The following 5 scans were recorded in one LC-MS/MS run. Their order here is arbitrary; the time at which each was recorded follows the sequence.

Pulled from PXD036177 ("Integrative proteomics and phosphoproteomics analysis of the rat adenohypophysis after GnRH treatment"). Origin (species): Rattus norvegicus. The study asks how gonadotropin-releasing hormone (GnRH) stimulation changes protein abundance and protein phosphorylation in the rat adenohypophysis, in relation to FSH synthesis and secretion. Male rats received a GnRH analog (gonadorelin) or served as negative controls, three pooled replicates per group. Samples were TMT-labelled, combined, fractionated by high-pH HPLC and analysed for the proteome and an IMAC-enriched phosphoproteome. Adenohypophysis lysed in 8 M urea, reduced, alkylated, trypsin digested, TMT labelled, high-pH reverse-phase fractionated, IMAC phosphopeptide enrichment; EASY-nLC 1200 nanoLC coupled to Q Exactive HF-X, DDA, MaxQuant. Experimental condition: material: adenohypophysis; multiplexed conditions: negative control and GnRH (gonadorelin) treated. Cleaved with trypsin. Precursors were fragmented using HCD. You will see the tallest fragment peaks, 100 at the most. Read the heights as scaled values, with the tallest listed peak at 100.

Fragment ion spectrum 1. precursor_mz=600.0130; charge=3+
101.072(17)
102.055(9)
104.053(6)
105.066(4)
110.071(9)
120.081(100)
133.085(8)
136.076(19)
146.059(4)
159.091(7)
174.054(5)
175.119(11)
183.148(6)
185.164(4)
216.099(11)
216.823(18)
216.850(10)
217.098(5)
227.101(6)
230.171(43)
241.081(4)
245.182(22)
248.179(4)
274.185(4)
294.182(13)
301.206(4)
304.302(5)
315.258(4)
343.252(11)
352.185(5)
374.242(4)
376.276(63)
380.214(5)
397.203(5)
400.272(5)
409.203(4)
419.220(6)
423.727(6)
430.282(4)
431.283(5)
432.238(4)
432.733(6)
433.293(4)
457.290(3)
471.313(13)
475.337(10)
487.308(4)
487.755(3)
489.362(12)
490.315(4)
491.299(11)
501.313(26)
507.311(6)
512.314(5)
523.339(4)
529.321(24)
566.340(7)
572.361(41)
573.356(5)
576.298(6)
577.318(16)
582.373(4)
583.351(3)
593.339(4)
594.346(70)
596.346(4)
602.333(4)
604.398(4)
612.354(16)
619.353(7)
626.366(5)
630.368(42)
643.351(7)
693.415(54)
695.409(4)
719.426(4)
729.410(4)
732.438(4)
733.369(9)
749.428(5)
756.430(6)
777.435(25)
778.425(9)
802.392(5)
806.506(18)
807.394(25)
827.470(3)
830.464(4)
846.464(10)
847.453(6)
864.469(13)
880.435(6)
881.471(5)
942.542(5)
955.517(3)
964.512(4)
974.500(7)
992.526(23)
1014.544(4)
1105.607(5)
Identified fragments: y1 376.276, y2 594.346, y3 693.415, y4 806.506, y10(2+) 756.430, b2 400.272, b3 529.321, b4 630.368, b5 777.435, b6 864.469, b7 992.526, b8 1105.607, y2-17 577.318, b4-18 612.354, b6-18 846.464, int SQ 216.099, Q immonium 101.072, E immonium 102.055, F immonium 120.081, W immonium 159.091, whole tag 230.171
Likeliest peptide: (tmt)-GLETFSQLVW(diox)K(tmt) - highly likely
RT (min): 50.6

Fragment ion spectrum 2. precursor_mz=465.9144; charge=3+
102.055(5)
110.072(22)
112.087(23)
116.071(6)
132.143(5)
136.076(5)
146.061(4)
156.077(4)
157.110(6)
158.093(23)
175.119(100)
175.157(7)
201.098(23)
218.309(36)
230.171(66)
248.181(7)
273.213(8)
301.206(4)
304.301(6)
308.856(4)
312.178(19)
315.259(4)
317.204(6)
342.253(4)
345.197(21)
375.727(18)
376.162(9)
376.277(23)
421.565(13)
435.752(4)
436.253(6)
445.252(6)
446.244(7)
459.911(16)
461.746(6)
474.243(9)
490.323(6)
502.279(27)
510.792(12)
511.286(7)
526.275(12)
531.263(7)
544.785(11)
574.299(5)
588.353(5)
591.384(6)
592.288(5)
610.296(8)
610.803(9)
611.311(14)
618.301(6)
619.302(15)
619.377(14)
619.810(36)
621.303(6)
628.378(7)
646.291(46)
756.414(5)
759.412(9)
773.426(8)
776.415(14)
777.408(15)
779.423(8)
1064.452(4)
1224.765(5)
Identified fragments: y1 175.119, y3(2+) 375.727, y5(2+) 461.746, y6(2+) 526.275, b1 345.197, b2 474.243, b3 531.263, b4 646.291, b5(2+) 502.279, b6(2+) 611.311, y1-18 157.110, y1-17 158.093, y2-17 376.162, a1 317.204, a2 446.244, prec-18(3+) 459.911, E immonium 102.055, R-17 immonium 112.087, whole tag 230.171
Likeliest peptide: (tmt)-DEGDK(tmt)W(diox)R - highly likely
RT (min): 18.8

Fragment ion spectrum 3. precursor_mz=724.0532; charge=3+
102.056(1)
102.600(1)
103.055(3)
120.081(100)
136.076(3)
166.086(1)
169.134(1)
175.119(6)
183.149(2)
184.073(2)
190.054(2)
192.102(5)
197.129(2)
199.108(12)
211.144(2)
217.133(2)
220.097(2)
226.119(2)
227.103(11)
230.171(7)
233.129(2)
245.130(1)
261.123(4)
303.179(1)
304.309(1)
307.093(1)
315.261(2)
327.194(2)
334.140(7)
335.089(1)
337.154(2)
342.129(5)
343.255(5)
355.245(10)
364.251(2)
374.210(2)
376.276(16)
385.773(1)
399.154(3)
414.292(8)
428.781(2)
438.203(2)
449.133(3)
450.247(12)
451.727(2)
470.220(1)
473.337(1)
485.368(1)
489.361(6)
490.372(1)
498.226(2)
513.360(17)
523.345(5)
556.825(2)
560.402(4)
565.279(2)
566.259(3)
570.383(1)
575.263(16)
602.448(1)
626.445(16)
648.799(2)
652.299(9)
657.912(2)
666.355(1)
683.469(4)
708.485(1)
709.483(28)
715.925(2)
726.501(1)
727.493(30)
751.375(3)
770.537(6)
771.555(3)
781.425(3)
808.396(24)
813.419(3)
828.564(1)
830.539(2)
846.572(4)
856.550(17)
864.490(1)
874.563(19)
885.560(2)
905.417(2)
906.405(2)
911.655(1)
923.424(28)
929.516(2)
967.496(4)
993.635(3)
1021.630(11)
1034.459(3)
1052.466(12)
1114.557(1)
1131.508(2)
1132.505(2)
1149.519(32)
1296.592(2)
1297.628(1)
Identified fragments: y1 175.119, y2 303.179, y3 450.247, y4 565.279, y6 751.375, y7 808.396, y8 923.424, y9 1052.466, y10 1149.519, y10(2+) 575.263, y11 1296.592, y11(2+) 648.799, b1 343.255, b2 414.292, b3 513.360, b4 626.445, b5 727.493, b6 874.563, b7 1021.630, y8-18 905.417, y8-17 906.405, y9-18 1034.459, y10-18 1131.508, y10-18(2+) 566.259, b5-18 709.483, b6-18 856.550, a1 315.261, a3 485.368, a6 846.572, a7 993.635, int PE-28 199.108, int FP-28 217.133, int PE 227.103, int FP 245.130, int PEN(deam) 342.129, int PEN(deam)G 399.154, E immonium 102.056, F immonium 120.081, whole tag 230.171, y10-18+i 1132.505
Likeliest peptide: (tmt)-IAVLTFFPEN(deam)GVSDFQR - almost certain
RT (min): 53.8

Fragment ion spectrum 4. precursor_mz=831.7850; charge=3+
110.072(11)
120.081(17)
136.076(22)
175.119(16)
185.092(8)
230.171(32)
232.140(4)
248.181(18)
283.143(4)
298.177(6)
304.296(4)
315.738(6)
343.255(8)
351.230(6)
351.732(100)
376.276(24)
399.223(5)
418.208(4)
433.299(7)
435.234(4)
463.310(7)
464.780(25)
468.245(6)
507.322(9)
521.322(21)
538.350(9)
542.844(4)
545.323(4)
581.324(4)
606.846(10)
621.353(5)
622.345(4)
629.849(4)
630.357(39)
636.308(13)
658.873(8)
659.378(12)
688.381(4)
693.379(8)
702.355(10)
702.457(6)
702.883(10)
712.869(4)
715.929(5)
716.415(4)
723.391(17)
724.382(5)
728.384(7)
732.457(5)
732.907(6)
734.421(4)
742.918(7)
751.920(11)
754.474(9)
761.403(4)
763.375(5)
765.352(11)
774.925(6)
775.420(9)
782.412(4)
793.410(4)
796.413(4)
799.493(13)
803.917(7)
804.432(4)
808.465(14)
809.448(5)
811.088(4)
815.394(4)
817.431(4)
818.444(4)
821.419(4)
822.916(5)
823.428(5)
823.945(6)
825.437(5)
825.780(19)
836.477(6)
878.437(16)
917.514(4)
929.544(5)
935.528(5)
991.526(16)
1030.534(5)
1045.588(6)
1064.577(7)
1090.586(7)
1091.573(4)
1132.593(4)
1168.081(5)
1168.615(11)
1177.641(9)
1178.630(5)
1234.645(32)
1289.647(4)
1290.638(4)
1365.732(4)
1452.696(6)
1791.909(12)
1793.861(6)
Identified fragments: y1 175.119, y3 435.234, y5 636.308, y6 765.352, y7 878.437, y8 991.526, y9 1090.586, y10 1177.641, y11 1234.645, y12 1452.696, y15 1791.909, b2 702.457, b2(2+) 351.732, b3 799.493, b4(2+) 464.780, b5(2+) 521.322, b6(2+) 630.357, b7(2+) 658.873, b9(2+) 751.920, b10(2+) 808.465, y3-17 418.208, b6-18(2+) 621.353, b8-18(2+) 693.379, b9-18(2+) 742.918, prec-18(3+) 825.780, Y immonium 136.076, whole tag 230.171, b7(2+)+i 659.378
Likeliest peptide: (tmt)-K(tmt)DPELW(diox)GSVLLESNPYR - highly likely
RT (min): 45.5

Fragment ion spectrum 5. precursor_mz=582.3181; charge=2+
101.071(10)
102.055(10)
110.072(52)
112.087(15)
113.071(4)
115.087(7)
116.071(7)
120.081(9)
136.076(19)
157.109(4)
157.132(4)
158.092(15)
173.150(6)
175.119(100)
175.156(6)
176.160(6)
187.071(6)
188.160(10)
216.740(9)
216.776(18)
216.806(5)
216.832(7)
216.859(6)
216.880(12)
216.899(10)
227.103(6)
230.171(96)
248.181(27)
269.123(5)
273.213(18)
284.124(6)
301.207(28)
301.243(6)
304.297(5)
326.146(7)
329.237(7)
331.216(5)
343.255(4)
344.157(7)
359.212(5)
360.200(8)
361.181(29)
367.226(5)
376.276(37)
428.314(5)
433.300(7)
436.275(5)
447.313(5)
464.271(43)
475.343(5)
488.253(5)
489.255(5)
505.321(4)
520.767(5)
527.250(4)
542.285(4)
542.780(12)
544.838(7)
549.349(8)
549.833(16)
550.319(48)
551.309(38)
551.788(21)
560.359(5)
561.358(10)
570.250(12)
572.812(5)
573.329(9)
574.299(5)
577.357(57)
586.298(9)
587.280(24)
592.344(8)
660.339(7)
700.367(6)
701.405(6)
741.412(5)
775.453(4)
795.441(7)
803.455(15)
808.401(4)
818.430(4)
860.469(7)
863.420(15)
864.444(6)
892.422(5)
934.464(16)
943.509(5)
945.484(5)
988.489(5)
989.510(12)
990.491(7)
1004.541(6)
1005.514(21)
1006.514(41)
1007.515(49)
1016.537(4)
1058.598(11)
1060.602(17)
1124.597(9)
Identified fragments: y1 175.119, y3 361.181, y5 587.280, y6 700.367, y7 863.420, b1 301.207, b2 464.271, b3 577.357, b5 803.455, b6 860.469, b7 989.510, y1-18 157.109, y1-17 158.092, y3-17 344.157, y5-17 570.250, a1 273.213, a2 436.275, a3 549.349, a5 775.453, int PEG 284.124, E immonium 102.055, R-17 immonium 112.087, Y immonium 136.076, whole tag 230.171
Likeliest peptide: (tmt)-AYIPEGQ(deam)R - almost certain
RT (min): 23.6